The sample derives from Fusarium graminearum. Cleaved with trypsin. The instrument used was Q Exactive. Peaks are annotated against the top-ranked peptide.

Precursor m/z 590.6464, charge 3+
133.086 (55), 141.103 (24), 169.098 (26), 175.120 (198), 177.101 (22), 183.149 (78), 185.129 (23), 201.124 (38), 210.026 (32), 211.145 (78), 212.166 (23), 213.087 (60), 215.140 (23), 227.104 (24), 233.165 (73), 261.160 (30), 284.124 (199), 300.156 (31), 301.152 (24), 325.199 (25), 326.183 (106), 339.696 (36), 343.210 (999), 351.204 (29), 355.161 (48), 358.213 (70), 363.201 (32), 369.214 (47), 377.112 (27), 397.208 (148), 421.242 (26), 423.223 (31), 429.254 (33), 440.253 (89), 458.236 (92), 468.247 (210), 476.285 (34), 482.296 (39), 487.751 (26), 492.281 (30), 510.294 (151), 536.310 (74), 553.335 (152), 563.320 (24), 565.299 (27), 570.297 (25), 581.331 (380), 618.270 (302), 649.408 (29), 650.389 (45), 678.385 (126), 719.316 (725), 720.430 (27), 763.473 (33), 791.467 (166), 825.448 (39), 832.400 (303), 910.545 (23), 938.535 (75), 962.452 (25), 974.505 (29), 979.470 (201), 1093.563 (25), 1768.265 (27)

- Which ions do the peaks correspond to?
  m/z 343.210: y3
m/z 719.316: y6
m/z 581.331: b6
m/z 832.400: y7
m/z 618.270: y5
m/z 468.247: b5
m/z 979.470: y8
m/z 284.124: b3
m/z 175.120: y1
m/z 791.467: b8
m/z 553.335: a6
m/z 510.294: int(PDALL)
m/z 397.208: int(PDAL)
m/z 678.385: b7
m/z 326.183: y3-NH3
m/z 458.236: y4
m/z 440.253: a5
m/z 183.149: int(LP-CO)
m/z 211.145: int(LP)
m/z 938.535: b9
m/z 233.165: int(IF-CO)
m/z 358.213: int(PIF)
m/z 213.087: int(PD)
m/z 355.161: b4
m/z 650.389: a7
m/z 763.473: a8
m/z 300.156: int(DAL)
m/z 261.160: int(IF)
m/z 377.112: int(TC[Carbamidomethyl]D)
m/z 169.098: b2
m/z 325.199: y3-H2O
m/z 141.103: a2
m/z 563.320: b6-H2O
m/z 215.140: int(IT)
m/z 910.545: a9
m/z 185.129: int(AL)

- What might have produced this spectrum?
  APDALLPIFITC[Carbamidomethyl]DPAR
Confidence in the match: high
Could also be: -

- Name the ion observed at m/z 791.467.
  m/z: 791.467 | Ion: b8 | Description: the first 8 residues (APDALLPI), charge 1+

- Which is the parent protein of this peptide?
  Chromosome 4, complete genome (FG09542.1, A0A0E0SEH5, Gibberella zeae), residues 172 to 187.